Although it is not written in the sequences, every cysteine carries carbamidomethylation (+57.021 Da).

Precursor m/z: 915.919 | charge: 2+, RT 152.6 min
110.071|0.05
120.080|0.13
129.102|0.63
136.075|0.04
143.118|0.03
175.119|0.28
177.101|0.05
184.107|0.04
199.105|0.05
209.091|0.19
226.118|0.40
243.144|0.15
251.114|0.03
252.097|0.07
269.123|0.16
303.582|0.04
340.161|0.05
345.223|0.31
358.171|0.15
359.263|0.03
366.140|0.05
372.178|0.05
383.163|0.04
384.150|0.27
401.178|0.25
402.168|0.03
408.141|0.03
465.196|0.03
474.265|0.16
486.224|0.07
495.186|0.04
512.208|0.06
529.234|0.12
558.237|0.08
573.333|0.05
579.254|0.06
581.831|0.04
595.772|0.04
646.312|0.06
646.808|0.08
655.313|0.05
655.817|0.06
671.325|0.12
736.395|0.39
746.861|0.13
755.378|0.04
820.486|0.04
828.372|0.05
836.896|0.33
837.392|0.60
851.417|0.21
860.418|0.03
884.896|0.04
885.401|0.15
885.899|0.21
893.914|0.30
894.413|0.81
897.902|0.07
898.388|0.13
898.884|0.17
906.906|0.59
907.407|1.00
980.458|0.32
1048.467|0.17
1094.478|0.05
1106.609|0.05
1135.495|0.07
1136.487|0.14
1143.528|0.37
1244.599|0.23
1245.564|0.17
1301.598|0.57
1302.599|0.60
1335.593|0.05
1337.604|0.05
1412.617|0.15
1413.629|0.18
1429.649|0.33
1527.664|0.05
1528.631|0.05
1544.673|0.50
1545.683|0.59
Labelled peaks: 136.075 [imm Y]; 175.119 [y1]; 269.123 [b2-NH3]; 345.223 [y3]; 383.163 [b3-H2O]; 384.150 [b3-NH3]; 401.178 [b3]; 408.141 [internal YED]; 474.265 [y4]; 512.208 [b4-NH3]; 529.234 [b4]; 573.333 [y5]; 736.395 [y6]; 828.372 [b14++]; 836.896 [y14++]; 837.392 [y14++ iso1]; 851.417 [y7]; 906.906 [parent-NH3++]; 907.407 [parent-NH3++ iso1]; 980.458 [y8]; 1143.528 [y9]; 1301.598 [y11]; 1302.599 [y11 iso1]; 1412.617 [y12-NH3]; 1413.629 [y12-NH3 iso1]; 1429.649 [y12]; 1527.664 [y13-NH3]; 1544.673 [y13]; 1545.683 [y13 iso1]
Ranked matches:
#1 [+43.0058]-NKDQGTYEDYVEGLR as its M+1 isotope 0.90
Modifications: carbamylation on the N-terminus
Share of listed intensity explained: 59%
Taxon: Homo sapiens
Order not fixed by the main ion series: G5-T6, G13-L14

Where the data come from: Taxon: Homo sapiens. The peptides result from digestion with trypsin. Tandem mass spectra were obtained by HCD.